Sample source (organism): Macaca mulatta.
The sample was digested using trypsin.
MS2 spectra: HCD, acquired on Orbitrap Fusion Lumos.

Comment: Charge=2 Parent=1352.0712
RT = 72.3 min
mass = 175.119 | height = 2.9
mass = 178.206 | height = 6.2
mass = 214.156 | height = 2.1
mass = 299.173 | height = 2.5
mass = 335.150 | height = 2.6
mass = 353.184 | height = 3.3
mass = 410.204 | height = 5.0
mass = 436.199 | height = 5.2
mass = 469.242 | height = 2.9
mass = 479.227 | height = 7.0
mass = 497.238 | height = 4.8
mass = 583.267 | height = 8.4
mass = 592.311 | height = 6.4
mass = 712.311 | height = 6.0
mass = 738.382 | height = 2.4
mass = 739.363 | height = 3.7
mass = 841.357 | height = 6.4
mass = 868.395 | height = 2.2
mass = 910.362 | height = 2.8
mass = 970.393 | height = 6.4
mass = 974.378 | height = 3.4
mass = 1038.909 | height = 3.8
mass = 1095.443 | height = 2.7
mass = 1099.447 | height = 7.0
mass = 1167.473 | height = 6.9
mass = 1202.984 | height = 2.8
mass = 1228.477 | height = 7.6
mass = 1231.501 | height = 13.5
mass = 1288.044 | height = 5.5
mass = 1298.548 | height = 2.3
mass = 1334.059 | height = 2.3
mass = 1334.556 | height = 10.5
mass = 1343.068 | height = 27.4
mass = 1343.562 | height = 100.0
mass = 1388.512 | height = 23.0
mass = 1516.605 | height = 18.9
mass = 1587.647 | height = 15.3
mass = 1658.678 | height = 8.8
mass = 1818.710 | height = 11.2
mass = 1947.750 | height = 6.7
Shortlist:
* QLGAGSIEEC[Carbamidomethyl]AAKC[Carbamidomethyl]EEEEEFTC[Carbamidomethyl]R, almost certain, 99%
Modifications: carbamidomethylation on C10, carbamidomethylation on C14 and carbamidomethylation on C22
Mass error: +0.7 ppm
Cleavages seen: 21 of 22
Precursor neutral mass: 2702.128 Da
Order not fixed by the main ion series: G5-S6
Peak labels: p-NH3 2+ (1343.562); p-H2O 2+ (1343.068); y10 (1388.512); y11 (1516.605); y12 (1587.647); y21 2+ (1231.501); y14 (1818.710); y13 (1658.678); y4 (583.267); y9 (1228.477); y8 (1099.447); y19 2+ (1167.473); y15 (1947.750); y7 (970.393); y6 (841.357); y5 (712.311); y22 2+ (1288.044); y3 (436.199); b5-NH3 (410.204); b6-NH3 (497.238); y16 2+ (1038.909); b8-NH3 (739.363); y15 2+ (974.378); b4-NH3 (353.184); y1 (175.119); y20 2+ (1202.984); y17 2+ (1095.443); y2 (335.150); b3 (299.173); b8-H2O (738.382); b9-NH3 (868.395); a2 (214.156)